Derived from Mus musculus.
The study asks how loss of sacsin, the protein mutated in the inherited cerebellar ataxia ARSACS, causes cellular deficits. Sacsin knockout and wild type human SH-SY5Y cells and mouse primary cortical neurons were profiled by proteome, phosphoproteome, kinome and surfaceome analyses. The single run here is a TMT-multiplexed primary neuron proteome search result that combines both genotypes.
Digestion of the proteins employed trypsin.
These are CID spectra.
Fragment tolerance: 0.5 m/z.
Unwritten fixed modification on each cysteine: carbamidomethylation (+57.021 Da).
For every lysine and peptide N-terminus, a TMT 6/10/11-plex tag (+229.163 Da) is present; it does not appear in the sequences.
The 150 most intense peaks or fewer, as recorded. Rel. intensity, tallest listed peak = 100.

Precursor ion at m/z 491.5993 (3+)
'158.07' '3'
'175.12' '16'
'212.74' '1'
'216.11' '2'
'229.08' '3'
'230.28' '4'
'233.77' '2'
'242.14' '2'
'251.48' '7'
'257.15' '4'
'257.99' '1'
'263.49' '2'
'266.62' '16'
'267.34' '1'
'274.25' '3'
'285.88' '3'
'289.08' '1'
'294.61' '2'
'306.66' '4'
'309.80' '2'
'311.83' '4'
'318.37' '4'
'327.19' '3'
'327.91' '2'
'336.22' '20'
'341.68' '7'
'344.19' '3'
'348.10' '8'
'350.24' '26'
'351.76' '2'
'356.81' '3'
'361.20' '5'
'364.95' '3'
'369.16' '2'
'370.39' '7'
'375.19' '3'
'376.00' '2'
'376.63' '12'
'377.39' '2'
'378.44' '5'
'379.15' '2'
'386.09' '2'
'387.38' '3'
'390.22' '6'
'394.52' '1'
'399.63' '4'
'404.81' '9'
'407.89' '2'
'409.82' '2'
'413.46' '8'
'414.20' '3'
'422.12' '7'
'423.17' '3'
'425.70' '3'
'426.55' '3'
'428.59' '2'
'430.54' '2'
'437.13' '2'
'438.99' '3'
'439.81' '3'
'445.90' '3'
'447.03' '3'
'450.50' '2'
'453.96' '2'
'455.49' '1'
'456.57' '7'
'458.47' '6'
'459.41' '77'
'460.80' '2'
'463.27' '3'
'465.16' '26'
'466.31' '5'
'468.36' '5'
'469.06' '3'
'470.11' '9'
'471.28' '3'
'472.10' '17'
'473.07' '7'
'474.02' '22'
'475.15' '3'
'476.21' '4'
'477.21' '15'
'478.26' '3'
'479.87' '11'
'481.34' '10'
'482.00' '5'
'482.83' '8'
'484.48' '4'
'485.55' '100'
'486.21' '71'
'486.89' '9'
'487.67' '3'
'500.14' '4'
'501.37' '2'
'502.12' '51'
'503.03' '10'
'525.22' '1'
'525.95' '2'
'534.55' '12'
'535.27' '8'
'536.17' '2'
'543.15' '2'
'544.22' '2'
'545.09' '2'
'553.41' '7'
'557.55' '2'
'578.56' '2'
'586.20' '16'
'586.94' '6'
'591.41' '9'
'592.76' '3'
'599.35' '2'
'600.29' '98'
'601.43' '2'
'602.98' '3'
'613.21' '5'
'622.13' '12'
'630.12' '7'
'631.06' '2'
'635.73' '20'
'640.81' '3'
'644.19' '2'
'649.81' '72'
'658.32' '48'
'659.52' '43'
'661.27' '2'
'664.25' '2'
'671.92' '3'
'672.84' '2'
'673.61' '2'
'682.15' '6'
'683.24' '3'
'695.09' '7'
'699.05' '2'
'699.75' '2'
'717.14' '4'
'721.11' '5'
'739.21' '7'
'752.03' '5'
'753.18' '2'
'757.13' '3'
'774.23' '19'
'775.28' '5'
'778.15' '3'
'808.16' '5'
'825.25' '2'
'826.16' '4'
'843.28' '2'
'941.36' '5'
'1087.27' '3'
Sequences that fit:
#1 RPSEGSQPMVR	0.99
Mods: only the fixed ones
Molecular formula: C58[13C]4H106N19[15N]O19S
Theoretical neutral mass: 1471.7768 Da
Bond coverage: 7 of 10
Source protein: Calmodulin-regulated spectrin-associated protein 1 (Camsap1, A2AHC3)
Organism: Mus musculus
Precursor neutral mass: 1471.776 Da
Interpreted peaks: y1 175.12, y4 502.12, y5 630.12, y7 774.23, b1 386.09, b7(2+) 486.21, b8(2+) 534.55, b9(2+) 600.29, b10(2+) 649.81, b2-H2O 465.16, b7-H2O(2+) 477.21, b9-H2O(2+) 591.41, b4(2+) or y6-H2O(2+) 350.24, parent-H2O(3+) 485.55, b2-H2O 13C 466.31, y4 13C 503.03, y5 13C 631.06, y7 13C 775.28